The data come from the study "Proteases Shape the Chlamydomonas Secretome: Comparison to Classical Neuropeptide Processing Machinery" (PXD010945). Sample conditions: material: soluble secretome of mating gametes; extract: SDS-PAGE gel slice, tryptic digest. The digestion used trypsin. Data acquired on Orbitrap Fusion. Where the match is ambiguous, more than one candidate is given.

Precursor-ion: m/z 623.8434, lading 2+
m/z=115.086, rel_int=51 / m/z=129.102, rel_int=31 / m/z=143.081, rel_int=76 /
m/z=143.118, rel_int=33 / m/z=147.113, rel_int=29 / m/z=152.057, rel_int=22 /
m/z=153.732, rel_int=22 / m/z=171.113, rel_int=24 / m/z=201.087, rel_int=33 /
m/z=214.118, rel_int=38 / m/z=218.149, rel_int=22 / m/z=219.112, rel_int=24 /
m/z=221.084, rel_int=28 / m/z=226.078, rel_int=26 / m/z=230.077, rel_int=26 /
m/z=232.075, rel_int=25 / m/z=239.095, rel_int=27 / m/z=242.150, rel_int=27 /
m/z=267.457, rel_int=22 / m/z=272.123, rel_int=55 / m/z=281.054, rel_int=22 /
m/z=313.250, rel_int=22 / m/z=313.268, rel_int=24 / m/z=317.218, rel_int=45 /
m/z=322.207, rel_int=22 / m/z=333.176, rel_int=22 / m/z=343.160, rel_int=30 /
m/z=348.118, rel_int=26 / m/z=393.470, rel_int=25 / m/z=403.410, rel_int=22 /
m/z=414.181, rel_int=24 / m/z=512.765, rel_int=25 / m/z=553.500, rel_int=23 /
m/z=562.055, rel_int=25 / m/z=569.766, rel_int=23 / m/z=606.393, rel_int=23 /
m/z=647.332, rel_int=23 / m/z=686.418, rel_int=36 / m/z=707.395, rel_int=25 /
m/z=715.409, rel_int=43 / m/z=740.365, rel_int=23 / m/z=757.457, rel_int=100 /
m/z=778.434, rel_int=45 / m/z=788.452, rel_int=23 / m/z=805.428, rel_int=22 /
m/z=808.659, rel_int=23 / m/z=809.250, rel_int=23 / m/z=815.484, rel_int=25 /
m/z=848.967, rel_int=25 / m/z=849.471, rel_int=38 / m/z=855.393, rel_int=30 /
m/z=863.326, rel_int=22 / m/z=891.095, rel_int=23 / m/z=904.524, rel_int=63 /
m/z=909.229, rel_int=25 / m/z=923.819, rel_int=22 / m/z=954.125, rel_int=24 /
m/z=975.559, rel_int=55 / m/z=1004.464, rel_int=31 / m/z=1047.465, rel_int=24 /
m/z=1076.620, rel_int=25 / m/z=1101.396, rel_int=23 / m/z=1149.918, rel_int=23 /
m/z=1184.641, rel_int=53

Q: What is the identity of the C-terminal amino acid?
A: Lysine, written K.

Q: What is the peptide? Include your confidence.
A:
* AAEAFAQQIVAK [0.99]

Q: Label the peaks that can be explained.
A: 147.11: y1 | 218.15: y2 | 317.22: y3 | 686.42: y6 | 757.46: y7 | 904.52: y8 | 975.56: y9 | 143.08: b2 | 272.12: b3 | 343.16: b4 | 129.10: y1-H2O | 115.09: a2

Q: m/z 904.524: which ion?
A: m/z 904.524 represents y8, namely the last 8 residues (FAQQIVAK), charge 1+.

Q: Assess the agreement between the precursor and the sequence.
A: Theoretical m/z = 623.8431, thus error = +0.4 ppm.